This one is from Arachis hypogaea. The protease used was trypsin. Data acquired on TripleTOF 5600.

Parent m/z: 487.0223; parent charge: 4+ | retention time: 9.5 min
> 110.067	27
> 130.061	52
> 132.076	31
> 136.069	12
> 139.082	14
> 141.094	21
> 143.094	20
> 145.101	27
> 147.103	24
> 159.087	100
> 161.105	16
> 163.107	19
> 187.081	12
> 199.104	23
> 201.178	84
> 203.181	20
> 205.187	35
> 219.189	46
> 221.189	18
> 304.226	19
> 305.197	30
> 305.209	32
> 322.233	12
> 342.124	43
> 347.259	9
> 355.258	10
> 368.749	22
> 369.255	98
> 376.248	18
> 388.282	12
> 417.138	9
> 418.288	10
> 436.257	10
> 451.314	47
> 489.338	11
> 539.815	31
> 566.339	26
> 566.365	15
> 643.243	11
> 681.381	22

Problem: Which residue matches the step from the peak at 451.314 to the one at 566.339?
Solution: Measured gap 115.025 versus residue mass 115.027: a match to aspartate (D).

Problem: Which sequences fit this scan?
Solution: [iTRAQ8plex]-K[iTRAQ8plex]PEDWDDK[iTRAQ8plex]
Confidence: 0.99

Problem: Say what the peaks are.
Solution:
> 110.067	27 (?)
> 130.061	52 (?)
> 132.076	31 (?)
> 136.069	12 (?)
> 139.082	14 (?)
> 141.094	21 (?)
> 143.094	20 (?)
> 145.101	27 (?)
> 147.103	24 (?)
> 159.087	100 (?)
> 161.105	16 (?)
> 163.107	19 (?)
> 187.081	12 (?)
> 199.104	23 (?)
> 201.178	84 (?)
> 203.181	20 (?)
> 205.187	35 (?)
> 219.189	46 (?)
> 221.189	18 (?)
> 304.226	19 (?)
> 305.197	30 (?)
> 305.209	32 (cleaved tag)
> 322.233	12 (?)
> 342.124	43 (internal PED)
> 347.259	9 (?)
> 355.258	10 (?)
> 368.749	22 (?)
> 369.255	98 (b1(2+))
> 376.248	18 (?)
> 388.282	12 (?)
> 417.138	9 (internal DWD)
> 418.288	10 (?)
> 436.257	10 (?)
> 451.314	47 (y1)
> 489.338	11 (?)
> 539.815	31 (b4(2+))
> 566.339	26 (y2)
> 566.365	15 (?)
> 643.243	11 (?)
> 681.381	22 (?)

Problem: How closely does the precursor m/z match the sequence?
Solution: By calculation the m/z is 487.0253, which means an error of -6.1 ppm.